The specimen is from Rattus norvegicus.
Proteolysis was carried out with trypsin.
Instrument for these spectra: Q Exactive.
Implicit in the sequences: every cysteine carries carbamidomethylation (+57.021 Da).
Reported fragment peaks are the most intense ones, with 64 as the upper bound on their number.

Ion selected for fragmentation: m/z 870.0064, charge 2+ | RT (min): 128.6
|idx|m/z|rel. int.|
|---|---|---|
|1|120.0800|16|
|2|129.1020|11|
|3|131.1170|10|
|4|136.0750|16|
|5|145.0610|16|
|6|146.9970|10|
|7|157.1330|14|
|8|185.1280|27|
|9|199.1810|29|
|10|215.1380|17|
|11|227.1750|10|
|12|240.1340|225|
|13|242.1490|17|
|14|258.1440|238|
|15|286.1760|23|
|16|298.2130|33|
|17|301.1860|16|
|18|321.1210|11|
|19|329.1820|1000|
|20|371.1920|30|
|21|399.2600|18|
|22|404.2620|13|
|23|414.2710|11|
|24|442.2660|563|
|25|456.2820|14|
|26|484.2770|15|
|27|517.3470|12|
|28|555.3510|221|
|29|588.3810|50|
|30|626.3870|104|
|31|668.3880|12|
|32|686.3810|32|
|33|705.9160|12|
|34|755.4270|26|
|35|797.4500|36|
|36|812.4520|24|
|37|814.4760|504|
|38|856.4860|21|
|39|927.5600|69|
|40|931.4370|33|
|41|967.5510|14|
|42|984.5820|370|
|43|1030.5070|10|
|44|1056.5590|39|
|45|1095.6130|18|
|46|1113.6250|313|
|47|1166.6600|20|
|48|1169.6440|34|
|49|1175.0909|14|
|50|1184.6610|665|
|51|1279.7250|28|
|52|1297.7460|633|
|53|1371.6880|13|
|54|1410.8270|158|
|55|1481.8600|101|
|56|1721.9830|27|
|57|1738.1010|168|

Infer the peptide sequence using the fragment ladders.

The precursor ion at m/z 870.0064 carries charge 2+, so its neutral mass is 1737.998 Da.

We read the y series from the C-terminus, starting from water plus a proton (19.018):
y 404.2620: +385.2442 = an open gap
y 517.3470: +113.0850 = L/I
y 588.3810: +71.0340 = A
y 814.4760: +226.0950 = a gap that fits E + P (order open)
y 927.5600: +113.0840 = L/I
y 984.5820: +57.0220 = G
y 1113.6250: +129.0430 = E
y 1184.6610: +71.0360 = A
y 1297.7460: +113.0850 = L/I
y 1410.8270: +113.0810 = L/I
y 1481.8600: +71.0330 = A
Subtracting the last y ion from MH+: 257.15 = a gap that fits E + K, or R + T (order open)

b ladder as read from the N-terminus, with a proton (1.007) as the base:
b 145.0610: +144.0537 = a gap that fits G + S (order open)
b 258.1440: +113.0830 = L/I
b 329.1820: +71.0380 = A
b 442.2660: +113.0840 = L/I
b 555.3510: +113.0850 = L/I
b 626.3870: +71.0360 = A
b 755.4270: +129.0400 = E
b 812.4520: +57.0250 = G

The steps fix <144.0537>LALLAEGL<226.0950>AL<385.2442>, where a mass stands for residues that they leave open. L is written for L/I.

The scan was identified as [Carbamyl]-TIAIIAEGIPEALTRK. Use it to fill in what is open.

- [Carbamyl]-T: calculated 144.053, observed 144.0537
- PE: calculated 226.095, observed 226.0950
- TRK: calculated 385.244, observed 385.2442
Its calculated mass is 1737.999 Da, and the precursor gives 1737.998.

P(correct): 90%
Fragment matches: y1-H2O 129.1020 | b1 145.0610 | internal-IA-CO 157.1330 | internal-IA 185.1280 | internal-II-CO 199.1810 | internal-LT 215.1380 | internal-II 227.1750 | b2-H2O 240.1340 | b2 258.1440 | internal-ALT 286.1760 | internal-IAI 298.2130 | a3 301.1860 | b3 329.1820 | internal-IAEG 371.1920 | y3 404.2620 | a4 414.2710 | b4 442.2660 | y9-NH3(2+) 484.2770 | y4 517.3470 | b5 555.3510 | y5 588.3810 | b6 626.3870 | y13(2+) 705.9160 | b7 755.4270 | y7-NH3 797.4500 | b8 812.4520 | y7 814.4760 | y8 927.5600 | y9-NH3 967.5510 | y9 984.5820 | y10-H2O 1095.6130 | y10 1113.6250 | y11-H2O 1166.6600 | y11 1184.6610 | y12-H2O 1279.7250 | y12 1297.7460 | y13 1410.8270 | y14 1481.8600